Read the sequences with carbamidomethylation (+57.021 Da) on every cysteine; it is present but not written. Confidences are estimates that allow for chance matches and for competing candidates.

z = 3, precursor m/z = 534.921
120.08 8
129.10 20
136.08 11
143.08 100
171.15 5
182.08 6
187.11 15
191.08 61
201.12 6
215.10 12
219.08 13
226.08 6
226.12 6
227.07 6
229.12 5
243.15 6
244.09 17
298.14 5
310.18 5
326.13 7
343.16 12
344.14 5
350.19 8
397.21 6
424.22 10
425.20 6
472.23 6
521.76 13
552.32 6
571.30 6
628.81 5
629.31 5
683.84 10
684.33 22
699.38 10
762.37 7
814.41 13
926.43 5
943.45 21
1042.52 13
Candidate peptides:
1. SMQDVVEDFKNKY (0.99)
Chemical formula: C70H107N17O24S; Calculated mass: 1601.7396 Da; Matched intensity: 65%; Source protein: Keratin, type II cytoskeletal 7 (KRT7, P08729); Neutral mass: 1601.741 Da; Order not fixed by the main ion series: S1-M2
Peak annotations:
mz,ion
120.08,F immonium
136.08,Y immonium
182.08,y1
187.11,int(DV-CO)
191.08,a2
201.12,int(VE-CO)
215.10,int(DV)
219.08,b2
229.12,int(VE)
243.15,int(KN)
244.09,int(QD)
310.18,y2
343.16,int(QDV)
350.19,y5 2+
424.22,y3
472.23,y7 2+
521.76,y8 2+
552.32,y4
571.30,y9 2+
628.81,y10 2+
629.31,y10 2+ M+1
683.84,y11-H2O 2+
684.33,y11-NH3 2+
699.38,y5
814.41,y6
926.43,y7-NH3
943.45,y7
1042.52,y8

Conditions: The material is from Homo sapiens. Spectra were acquired by HCD fragmentation.